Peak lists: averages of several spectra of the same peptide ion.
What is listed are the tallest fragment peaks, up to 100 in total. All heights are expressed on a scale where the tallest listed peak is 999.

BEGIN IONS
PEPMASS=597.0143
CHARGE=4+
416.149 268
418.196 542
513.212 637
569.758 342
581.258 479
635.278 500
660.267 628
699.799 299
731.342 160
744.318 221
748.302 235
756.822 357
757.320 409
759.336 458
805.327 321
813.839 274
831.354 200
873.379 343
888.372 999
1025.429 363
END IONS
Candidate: FPHYDVNNEMLHGSYYQDR
Confidence: confident
Mods: none; Formula: C106H145N29O33S; Monoisotopic mass: 2384.0280 Da; Intensity explained: 100%; Bonds covered: 12 of 18
Fragment matches:
* 416.149 = int HYD
* 418.196 = y3
* 513.212 = y8^2
* 569.758 = y9^2
* 581.258 = y4
* 635.278 = y10^2
* 660.267 = b5
* 699.799 = y11^2
* 731.342 = a6
* 744.318 = y5
* 748.302 = y12-17^2
* 756.822 = y12^2
* 757.320 = y12^2 13C
* 759.336 = b6
* 805.327 = y13-17^2
* 813.839 = y13^2
* 831.354 = y6
* 873.379 = b7
* 888.372 = y7
* 1025.429 = y8

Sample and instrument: Source species: Zea mays. The experiment used CID for fragmentation.